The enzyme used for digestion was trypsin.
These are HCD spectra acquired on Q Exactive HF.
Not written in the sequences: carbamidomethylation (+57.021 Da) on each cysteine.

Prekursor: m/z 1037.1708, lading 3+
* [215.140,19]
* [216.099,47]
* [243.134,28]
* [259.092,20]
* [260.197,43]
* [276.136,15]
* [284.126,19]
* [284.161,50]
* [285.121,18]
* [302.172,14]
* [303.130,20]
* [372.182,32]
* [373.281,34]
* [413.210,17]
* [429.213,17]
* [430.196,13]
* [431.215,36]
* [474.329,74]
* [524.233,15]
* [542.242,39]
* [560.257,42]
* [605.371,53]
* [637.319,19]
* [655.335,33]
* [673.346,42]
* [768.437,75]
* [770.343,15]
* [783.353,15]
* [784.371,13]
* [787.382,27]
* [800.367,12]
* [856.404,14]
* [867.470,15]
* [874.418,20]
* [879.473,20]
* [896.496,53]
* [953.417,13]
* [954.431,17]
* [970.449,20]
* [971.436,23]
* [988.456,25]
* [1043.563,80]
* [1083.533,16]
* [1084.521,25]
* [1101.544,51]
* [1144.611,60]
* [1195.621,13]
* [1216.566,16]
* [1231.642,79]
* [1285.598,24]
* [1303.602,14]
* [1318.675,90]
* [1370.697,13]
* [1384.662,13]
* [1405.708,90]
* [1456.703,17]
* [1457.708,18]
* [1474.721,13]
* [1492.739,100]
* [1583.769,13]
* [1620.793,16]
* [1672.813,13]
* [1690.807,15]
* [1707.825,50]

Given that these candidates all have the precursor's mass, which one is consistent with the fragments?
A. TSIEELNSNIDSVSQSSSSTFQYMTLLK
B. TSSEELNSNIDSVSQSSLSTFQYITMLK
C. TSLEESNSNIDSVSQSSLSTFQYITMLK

A

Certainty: 0.99
Explained peaks: 260.197 is y2, 373.281 is y3, 474.329 is y4, 605.371 is y5, 768.437 is y6, 896.496 is y7, 1043.563 is y8, 1144.611 is y9, 1231.642 is y10, 1318.675 is y11, 1405.708 is y12, 1492.739 is y13, 1620.793 is y14, 1707.825 is y15, 302.172 is b3, 431.215 is b4, 560.257 is b5, 673.346 is b6, 787.382 is b7, 874.418 is b8, 988.456 is b9, 1101.544 is b10, 1216.566 is b11, 1303.602 is b12, 879.473 is y7-17, 1474.721 is y13-18, 1690.807 is y15-17, 284.161 is b3-18, 542.242 is b5-18, 655.335 is b6-18, 856.404 is b8-18, 970.449 is b9-18, 971.436 is b9-17, 1083.533 is b10-18, 1084.521 is b10-17, 1285.598 is b12-18, 1384.662 is b13-18, 215.140 is int. TL, 216.099 is int. SQ, 243.134 is int. IE, 259.092 is int. EE, 276.136 is int. FQ, 285.121 is int. SQS-18, 303.130 is int. SQS, 429.213 is int. LNSN, 430.196 is int. SNID